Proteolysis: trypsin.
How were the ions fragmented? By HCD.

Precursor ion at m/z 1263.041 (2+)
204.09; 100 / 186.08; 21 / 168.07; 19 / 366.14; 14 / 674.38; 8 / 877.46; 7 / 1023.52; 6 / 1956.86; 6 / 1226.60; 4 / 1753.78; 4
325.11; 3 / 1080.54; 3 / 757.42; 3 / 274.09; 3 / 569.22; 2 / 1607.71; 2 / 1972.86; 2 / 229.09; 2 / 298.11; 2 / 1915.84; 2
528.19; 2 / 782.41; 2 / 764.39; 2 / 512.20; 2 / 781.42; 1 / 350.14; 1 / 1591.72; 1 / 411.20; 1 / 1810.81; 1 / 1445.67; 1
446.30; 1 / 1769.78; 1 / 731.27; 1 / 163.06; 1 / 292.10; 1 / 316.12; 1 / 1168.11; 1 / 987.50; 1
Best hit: no confident match
Observed mass: 2524.067 Da